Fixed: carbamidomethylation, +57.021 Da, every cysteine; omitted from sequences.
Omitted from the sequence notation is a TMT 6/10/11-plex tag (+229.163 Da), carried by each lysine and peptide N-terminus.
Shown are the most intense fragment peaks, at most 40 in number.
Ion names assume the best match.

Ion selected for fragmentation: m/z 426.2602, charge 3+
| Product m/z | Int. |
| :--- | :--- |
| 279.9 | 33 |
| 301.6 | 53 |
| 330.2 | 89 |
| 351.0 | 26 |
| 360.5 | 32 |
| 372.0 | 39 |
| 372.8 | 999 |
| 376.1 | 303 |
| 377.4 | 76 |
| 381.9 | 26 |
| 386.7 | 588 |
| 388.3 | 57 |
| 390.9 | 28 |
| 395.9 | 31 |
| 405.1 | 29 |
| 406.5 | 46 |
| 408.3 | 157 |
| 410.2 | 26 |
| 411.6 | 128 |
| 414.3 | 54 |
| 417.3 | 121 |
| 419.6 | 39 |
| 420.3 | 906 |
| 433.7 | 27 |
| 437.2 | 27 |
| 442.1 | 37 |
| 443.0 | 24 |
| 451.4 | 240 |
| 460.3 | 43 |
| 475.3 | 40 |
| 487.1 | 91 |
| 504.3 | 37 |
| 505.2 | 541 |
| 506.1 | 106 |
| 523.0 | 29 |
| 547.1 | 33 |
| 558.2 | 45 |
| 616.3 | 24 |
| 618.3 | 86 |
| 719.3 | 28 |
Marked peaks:
* 330.2 = b4²⁺
* 376.1 = y1
* 386.7 = b5²⁺
* 420.3 = p-H2O³⁺
* 451.4 = b6²⁺
* 487.1 = y2-H2O
* 505.2 = y2
* 506.1 = y2+i
* 558.2 = b3
* 618.3 = y3
* 719.3 = y4
Best hit: DRGTLEK
Probability: 90%
Precursor error: +2.8 ppm
Share of listed intensity explained: 57%
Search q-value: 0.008
Protein: Rho guanine nucleotide exchange factor 12 (Arhgef12, Q8R4H2)
Location: 508-514
Observed mass: 1275.759 Da
Order taken from the database: D1-G3

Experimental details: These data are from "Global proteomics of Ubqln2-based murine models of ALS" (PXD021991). The study covers Homo sapiens and Mus musculus. Sample conditions: material: hippocampus; tmt channels: Ubqln2 knockout and wild type littermates mixed; method: TMT10-plex SPS-MS3, Orbitrap Fusion; fraction: 4. Enzymatic digestion was performed using trypsin. Ion dissociation was performed by CID. Low-resolution MS/MS; allow 0.5 m/z on fragment masses.